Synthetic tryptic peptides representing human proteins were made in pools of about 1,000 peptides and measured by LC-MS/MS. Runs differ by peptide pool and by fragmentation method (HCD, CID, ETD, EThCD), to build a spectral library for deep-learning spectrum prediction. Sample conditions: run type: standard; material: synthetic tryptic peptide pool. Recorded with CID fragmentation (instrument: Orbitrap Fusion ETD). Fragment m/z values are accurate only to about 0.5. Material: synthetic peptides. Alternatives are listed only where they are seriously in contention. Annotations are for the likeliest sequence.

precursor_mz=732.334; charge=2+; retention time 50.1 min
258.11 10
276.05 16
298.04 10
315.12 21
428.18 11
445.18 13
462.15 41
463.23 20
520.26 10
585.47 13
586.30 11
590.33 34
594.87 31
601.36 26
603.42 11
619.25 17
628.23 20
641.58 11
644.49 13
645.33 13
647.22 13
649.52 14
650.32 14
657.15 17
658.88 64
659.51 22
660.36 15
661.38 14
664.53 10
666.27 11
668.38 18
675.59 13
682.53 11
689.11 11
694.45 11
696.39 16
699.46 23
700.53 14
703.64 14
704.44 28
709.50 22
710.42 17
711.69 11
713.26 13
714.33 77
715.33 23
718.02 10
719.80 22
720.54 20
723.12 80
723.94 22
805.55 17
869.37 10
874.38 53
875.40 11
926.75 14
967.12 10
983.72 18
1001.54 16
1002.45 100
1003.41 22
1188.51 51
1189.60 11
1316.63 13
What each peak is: y2 +QE (276.05), y3 +W (462.15), y4 +Q (590.33), b5 (628.23), b7 +VF (874.38), b8 +Q (1002.45), b9 +W (1188.51), b9 2+ (594.87), b10 +Q (1316.63), b10 2+ (658.88), y2-H2O (258.11), y3-NH3 (445.18), precursor-H2O 2+ (723.12), b7 isotope (875.40), b8 isotope (1003.41), b9 isotope (1189.60)
Top candidate: DIHDFVFQWQE
Probability correct: 0.99
Competing matches: nothing close
PTMs: none
Monoisotopic mass: 1462.6517 Da
Share of listed intensity explained: 42%
Cleavages seen: 5 of 10
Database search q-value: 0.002
Specificity: one end was not made by the enzyme
Order taken from the database: D1-F5, V6-F7